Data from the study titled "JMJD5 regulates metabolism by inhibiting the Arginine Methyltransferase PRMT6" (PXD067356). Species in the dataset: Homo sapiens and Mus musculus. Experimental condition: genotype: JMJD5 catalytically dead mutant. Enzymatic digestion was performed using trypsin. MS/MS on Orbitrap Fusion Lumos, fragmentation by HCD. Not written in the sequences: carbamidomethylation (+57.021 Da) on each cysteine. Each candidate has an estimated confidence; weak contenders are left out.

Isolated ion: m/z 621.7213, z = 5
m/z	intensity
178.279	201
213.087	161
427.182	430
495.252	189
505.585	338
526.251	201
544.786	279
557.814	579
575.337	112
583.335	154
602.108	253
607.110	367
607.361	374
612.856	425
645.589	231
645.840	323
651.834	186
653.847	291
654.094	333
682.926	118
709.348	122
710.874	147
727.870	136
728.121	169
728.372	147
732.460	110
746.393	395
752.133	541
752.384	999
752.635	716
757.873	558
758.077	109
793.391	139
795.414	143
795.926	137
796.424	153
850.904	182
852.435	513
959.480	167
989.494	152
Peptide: VPDVDIRGPKVDIDAPDVDVHGPDWHLK - high
Mods: none | Formula: C139H214N38O43 | Monoisotopic mass: 3103.5727 Da | Mass error: -0.8 ppm | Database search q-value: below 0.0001 | Protein match: Neuroblast differentiation-associated protein AHNAK (AHNAK, Q09666) | Protein positions: 2215-2242 | Organism: Homo sapiens | Neutral mass: 3103.570 Da | Residues whose order the peaks leave open: V1-D5, I6-I13, V18-D19, P23-D24, W25-K28
Peak assignments:
178.279	201	none
213.087	161	none
427.182	430	internal PDVD
495.252	189	y8^2
505.585	338	y13^3
526.251	201	b5
544.786	279	y9^2
557.814	579	none
575.337	112	none
583.335	154	y4
602.108	253	none
607.110	367	none
607.361	374	none
612.856	425	none
645.589	231	none
645.840	323	none
651.834	186	y11^2
653.847	291	none
654.094	333	none
682.926	118	none
709.348	122	y12^2
710.874	147	none
727.870	136	none
728.121	169	none
728.372	147	none
732.460	110	none
746.393	395	none
752.133	541	none
752.384	999	none
752.635	716	none
757.873	558	y13^2
758.077	109	none
793.391	139	y14^2
795.414	143	y6
795.926	137	b15^2
796.424	153	b15^2 13C
850.904	182	y15^2
852.435	513	y7
959.480	167	none
989.494	152	y8